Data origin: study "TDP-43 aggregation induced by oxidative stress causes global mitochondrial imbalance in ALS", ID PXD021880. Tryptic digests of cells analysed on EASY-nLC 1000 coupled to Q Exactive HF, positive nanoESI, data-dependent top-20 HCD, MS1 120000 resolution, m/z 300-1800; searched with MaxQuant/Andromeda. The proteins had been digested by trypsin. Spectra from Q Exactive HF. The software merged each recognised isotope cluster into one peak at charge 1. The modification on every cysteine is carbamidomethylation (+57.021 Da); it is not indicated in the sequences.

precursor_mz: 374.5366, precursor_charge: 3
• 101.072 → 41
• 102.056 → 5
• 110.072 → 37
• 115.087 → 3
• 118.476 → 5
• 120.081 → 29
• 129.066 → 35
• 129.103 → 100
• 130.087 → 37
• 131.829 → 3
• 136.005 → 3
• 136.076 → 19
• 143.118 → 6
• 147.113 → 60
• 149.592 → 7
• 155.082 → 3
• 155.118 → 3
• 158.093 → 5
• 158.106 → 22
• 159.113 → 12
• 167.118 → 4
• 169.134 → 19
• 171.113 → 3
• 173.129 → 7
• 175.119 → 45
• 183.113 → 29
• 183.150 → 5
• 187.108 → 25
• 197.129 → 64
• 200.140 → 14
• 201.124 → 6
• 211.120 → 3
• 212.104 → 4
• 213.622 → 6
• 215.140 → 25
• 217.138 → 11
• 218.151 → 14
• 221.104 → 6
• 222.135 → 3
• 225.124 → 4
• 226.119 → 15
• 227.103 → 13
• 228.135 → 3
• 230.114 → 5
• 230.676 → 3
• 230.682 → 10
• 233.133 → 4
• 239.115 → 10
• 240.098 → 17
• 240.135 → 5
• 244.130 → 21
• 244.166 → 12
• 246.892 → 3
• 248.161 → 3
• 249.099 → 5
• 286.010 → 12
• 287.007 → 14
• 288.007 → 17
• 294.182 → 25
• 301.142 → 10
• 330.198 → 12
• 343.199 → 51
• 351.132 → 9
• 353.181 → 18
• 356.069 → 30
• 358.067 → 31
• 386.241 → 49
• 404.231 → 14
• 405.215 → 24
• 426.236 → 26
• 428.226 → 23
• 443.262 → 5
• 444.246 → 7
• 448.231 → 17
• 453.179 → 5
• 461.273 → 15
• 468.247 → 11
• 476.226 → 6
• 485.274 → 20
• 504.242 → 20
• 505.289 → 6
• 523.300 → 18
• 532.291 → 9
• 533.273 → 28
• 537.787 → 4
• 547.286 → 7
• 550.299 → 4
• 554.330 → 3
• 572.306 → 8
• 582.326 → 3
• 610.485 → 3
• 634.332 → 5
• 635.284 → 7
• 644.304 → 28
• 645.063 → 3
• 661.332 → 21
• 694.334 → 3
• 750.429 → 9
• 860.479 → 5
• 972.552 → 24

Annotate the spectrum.
147.11 [y(1)] | 294.18 [y(2)] | 550.30 [y(4)] | 244.13 [b(2)] | 343.20 [b(3)] | 444.25 [b(4)] | 572.31 [b(5)] | 129.10 [y(1)-H2O] | 130.09 [y(1)-NH3] | 404.23 [y(3)-H2O] | 405.22 [y(3)-NH3] | 532.29 [y(4)-H2O] | 533.27 [y(4)-NH3] | 661.33 [y(5)-NH3] | 226.12 [b(2)-H2O] | 227.10 [b(2)-NH3] | 426.24 [b(4)-H2O] | 213.62 [b(4)-H2O++] | 101.07 [imm Q] | 120.08 [imm F]

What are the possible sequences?
KDVTQQQFK (confidence 0.99)

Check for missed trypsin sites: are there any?
1, after K1.

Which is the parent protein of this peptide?
Proteasome activator complex subunit 4 (Psme4, Q5SSW2), residues 1017 to 1025.